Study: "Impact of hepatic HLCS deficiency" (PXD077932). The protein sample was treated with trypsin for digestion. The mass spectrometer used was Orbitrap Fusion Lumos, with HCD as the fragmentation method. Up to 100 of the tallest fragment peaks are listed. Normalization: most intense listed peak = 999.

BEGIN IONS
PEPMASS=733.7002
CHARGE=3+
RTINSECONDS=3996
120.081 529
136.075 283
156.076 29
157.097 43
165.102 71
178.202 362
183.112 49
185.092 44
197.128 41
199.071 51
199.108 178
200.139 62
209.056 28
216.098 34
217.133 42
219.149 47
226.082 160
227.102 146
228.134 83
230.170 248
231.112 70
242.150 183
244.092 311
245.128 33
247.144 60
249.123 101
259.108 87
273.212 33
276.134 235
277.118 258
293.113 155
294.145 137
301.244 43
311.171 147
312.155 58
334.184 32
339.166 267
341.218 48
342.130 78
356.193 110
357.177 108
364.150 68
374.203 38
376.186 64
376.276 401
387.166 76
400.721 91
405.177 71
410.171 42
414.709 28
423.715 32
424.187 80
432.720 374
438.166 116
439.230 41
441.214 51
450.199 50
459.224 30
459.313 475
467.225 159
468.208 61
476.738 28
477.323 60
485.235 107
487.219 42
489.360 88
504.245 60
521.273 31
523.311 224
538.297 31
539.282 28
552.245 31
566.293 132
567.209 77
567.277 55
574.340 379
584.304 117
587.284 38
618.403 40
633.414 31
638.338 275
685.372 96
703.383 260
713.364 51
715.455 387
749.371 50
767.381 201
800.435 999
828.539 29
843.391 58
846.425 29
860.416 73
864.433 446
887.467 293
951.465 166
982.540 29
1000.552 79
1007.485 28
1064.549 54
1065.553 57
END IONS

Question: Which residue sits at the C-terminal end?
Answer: Lysine (K).

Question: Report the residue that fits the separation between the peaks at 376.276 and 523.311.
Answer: gap=147.035; residue=methionine (M) with oxidation; residue mass=147.035

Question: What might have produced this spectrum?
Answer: ENLQVFEFQLSPEDM(ox)K(tmt)
ID confidence: 0.99
Alternatives: -

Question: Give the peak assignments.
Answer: 120.081 -> Imm-F, 216.098 -> a2, 226.082 -> b2-H2O, 230.170 -> whole tag, 244.092 -> b2, 339.166 -> b3-H2O, 341.218 -> internal LQV, 342.130 -> internal PED, 356.193 -> internal NLQ, 357.177 -> b3, 376.186 -> internal VFE, 376.276 -> y1, 387.166 -> internal EFQ-H2O, 400.721 -> y5-CH4SO^2, 405.177 -> internal EFQ, 423.715 -> y5-H2O^2, 424.187 -> internal FEF, 432.720 -> y5^2, 459.313 -> y2-CH4SO, 467.225 -> b4-H2O, 468.208 -> b4-NH3, 485.235 -> b4, 504.245 -> internal QVFE, 523.311 -> y2, 552.245 -> internal FEFQ, 566.293 -> b5-H2O, 567.277 -> b5-NH3, 574.340 -> y3-CH4SO, 584.304 -> b5, 638.338 -> y3, 703.383 -> y4-CH4SO, 713.364 -> b6-H2O, 749.371 -> y4-H2O, 767.381 -> y4, 800.435 -> y5-CH4SO, 843.391 -> b7-NH3, 846.425 -> y5-H2O, 860.416 -> b7, 864.433 -> y5, 887.467 -> y6-CH4SO, 951.465 -> y6, 1000.552 -> y7-CH4SO, 1007.485 -> b8, 1064.549 -> y7, 1065.553 -> y7 M+1

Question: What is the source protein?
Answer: Aldo-keto reductase family 1, member C12 (Akr1c12, Q91X42), residues 279 to 294.

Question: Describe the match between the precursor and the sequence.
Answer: Theory gives m/z 733.6996; the error is then +0.9 ppm.

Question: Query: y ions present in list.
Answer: y1, y2, y3, y4, y5, y6 and y7.

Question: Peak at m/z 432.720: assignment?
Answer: That peak, m/z 432.720, is y5^2: the last 5 residues (PEDMK), charge 2+.